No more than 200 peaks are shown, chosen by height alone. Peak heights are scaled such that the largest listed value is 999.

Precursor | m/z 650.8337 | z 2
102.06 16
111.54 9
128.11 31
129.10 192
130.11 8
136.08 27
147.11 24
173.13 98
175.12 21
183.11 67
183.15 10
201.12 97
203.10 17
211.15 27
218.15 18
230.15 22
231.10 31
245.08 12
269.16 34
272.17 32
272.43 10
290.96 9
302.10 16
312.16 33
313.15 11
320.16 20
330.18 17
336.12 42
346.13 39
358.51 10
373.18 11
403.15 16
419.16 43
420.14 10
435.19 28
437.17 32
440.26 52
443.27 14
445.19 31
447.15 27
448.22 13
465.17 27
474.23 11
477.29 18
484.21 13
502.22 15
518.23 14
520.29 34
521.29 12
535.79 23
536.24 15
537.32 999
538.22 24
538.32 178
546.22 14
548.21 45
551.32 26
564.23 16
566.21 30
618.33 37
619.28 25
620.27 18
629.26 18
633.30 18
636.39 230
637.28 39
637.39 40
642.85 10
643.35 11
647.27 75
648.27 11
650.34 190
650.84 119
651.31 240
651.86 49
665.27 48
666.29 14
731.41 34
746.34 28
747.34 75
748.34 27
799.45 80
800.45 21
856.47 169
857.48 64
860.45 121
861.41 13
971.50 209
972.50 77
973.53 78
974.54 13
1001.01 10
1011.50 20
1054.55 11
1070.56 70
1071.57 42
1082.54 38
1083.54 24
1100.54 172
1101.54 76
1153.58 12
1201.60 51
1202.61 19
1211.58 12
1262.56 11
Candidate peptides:
* VTEDGYVPPAPR - 0.99
Modifications: none; Theoretical neutral mass: 1299.6459 Da; Share of listed intensity explained: 60%; Bond coverage: 10 of 11; Precursor neutral mass: 1299.653 Da; Order not fixed by the main ion series: P9-A10
Ions assigned: 175.12: y1, 272.17: y2, 440.26: y4, 537.32: y5, 636.39: y6, 799.45: y7, 856.47: y8, 971.50: y9, 1100.54: y10, 1201.60: y11, 201.12: b2, 445.19: b4, 502.22: b5, 861.41: b8, 520.29: y5-17, 1082.54: y10-18, 183.11: b2-18, 312.16: b3-18, 484.21: b5-18, 647.27: b6-18, 746.34: b7-18, 173.13: a2, 203.10: int. TE-28, 231.10: int. TE, 245.08: int. ED, 302.10: int. EDG, 320.16: int. GYV, 336.12: int. DGY, 346.13: int. TED, 403.15: int. TEDG, 465.17: int. EDGY, 102.06: E immonium, 136.08: Y immonium, 521.29: y5-17 13C, 538.32: y5 13C, 637.39: y6 13C, 648.27: b6-18 13C, 800.45: y7 13C, 857.48: y8 13C, 972.50: y9 13C, 1083.54: y10-18 13C, 1101.54: y10 13C, 1202.61: y11 13C

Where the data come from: Sample details: material: cells; genotype: wild type; treatment: electron donor: ethanol; dose: 20 mM; medium: sulfate basal medium with cobalt and vitamin B12; time: mid-exponential phase. The digestion used trypsin. Instrument = Orbitrap Exploris 480; fragmentation = HCD.